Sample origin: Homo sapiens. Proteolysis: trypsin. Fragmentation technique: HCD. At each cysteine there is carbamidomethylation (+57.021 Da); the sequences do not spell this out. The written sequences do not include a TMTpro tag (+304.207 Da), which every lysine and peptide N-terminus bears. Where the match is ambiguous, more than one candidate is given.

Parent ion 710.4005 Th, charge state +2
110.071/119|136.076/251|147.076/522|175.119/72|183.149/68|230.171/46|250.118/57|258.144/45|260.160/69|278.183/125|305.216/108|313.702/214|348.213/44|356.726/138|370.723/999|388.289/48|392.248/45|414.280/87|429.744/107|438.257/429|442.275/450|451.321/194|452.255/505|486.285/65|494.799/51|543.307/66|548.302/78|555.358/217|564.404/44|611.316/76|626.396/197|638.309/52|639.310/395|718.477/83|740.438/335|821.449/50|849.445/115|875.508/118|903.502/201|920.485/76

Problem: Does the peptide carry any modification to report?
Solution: No, there is none to report.

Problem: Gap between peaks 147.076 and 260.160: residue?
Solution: The gap equals 113.084 and corresponds to leucine or isoleucine (L/I), which has a residue mass of 113.084.

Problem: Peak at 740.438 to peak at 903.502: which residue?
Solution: The separation is 163.064, consistent with tyrosine (Y) at residue mass 163.063.

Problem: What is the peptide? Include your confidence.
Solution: HIANYISGIQ
Conf.: 0.99
Could also be: nothing close

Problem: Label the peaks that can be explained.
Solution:
| m/z | ion |
|---|---|
| 110.07 | immonium H |
| 136.08 | immonium Y |
| 147.08 | y(1) |
| 258.14 | ISG internal |
| 260.16 | y(2) |
| 305.22 | cleaved tag |
| 414.28 | a(1) |
| 442.28 | b(1) |
| 452.26 | b(5)++ |
| 543.31 | b(7)-H2O++ |
| 555.36 | b(2) |
| 626.40 | b(3) |
| 740.44 | b(4) |
| 875.51 | a(5) |
| 903.50 | b(5) |